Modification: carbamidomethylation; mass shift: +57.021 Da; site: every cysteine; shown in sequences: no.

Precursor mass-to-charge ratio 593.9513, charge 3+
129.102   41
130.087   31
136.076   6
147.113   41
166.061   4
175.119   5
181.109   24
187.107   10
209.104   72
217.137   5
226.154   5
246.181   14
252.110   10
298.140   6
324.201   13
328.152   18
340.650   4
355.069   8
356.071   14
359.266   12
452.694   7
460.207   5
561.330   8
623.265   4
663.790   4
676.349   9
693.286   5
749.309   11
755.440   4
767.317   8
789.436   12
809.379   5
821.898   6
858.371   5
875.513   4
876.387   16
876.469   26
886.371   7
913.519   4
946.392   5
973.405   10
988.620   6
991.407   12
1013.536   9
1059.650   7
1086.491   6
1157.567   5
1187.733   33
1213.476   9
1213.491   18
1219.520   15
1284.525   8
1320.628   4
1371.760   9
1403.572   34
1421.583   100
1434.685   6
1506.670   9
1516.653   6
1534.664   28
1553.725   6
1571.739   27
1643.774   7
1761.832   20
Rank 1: HAHNYGSHSLDSDLVK [99%]
Mods: none | Calculated monoisotopic mass: 1778.8336 Da | Explained intensity: 73% | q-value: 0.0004 | Order not fixed by the main ion series: S12-D13
Peak labels: y1-H2O+ = 129.10; y1-NH3+ = 130.09; Y immonium = 136.08; y1+ = 147.11; a2+ = 181.11; b2+ = 209.10; y2+ = 246.18; HN internal = 252.11; b3-H2O+ = 328.15; b6++ = 340.65; y3+ = 359.27; b8++ = 452.69; b4+ = 460.21; y5+ = 561.33; b5+ = 623.27; y6+ = 676.35; b7-H2O+ = 749.31; b7+ = 767.32; y7+ = 789.44; y15++ = 821.90; y8+ = 876.47; b8-H2O+ = 886.37; b9-H2O+ = 973.41; b9+ = 991.41; y9+ = 1013.54; b10-H2O+ = 1086.49; y11+ = 1157.57; b11+ = 1219.52; y12+ = 1320.63; b13-H2O+ = 1403.57; b13+ = 1421.58; y13+ = 1434.69; a14+ = 1506.67; b14-H2O+ = 1516.65; b14+ = 1534.66; y14-H2O+ = 1553.73; y14+ = 1571.74

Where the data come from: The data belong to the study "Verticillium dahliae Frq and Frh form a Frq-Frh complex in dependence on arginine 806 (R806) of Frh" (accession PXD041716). Taxonomy: Verticillium dahliae JR2. Conditions of this sample: strain: JR2; material: mycelium; medium: simulated xylem medium; time: 2 days; extract: GFP pull-down eluate. The enzyme used for digestion was trypsin. The data come from Q Exactive HF. The software merged each recognised isotope cluster into one peak at charge 1.